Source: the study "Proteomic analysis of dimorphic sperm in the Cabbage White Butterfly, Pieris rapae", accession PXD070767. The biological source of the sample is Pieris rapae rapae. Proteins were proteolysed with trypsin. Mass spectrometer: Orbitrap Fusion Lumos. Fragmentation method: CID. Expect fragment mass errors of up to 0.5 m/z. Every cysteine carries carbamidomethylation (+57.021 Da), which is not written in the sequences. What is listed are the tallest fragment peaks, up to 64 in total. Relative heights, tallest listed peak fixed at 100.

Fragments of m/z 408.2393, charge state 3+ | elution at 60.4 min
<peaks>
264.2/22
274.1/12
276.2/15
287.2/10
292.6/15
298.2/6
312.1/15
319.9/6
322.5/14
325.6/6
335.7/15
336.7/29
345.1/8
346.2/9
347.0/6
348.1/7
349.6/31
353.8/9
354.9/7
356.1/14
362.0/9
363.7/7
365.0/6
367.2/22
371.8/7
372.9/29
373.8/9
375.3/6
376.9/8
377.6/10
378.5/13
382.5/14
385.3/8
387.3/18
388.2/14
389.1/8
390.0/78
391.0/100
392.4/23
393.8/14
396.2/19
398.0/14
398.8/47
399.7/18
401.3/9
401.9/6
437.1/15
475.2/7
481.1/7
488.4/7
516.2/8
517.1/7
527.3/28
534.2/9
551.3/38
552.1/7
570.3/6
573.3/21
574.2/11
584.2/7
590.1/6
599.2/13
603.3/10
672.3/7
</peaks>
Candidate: RFVLGVNYVR, probability 0.99
PTMs: none | Calculated monoisotopic mass: 1221.6982 Da | Precursor mass error: -1.8 ppm | Explained intensity: 18% | Bond coverage: 4 of 9 | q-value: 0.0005 | Observed mass: 1221.696 Da | Order not shown by the fragments: R1-G5, V9-R10
Fragment assignments: y2 = 274.1, b5^2 or b2-17 = 287.2, y5^2 = 325.6, b6^2 = 336.7, a3 = 375.3, b7^2 = 393.8, y3 = 437.1, b8^2 = 475.2, y4-17 or y9^2 = 534.2, y4 = 551.3, y4 isotope = 552.1, b5 = 573.3, b6 = 672.3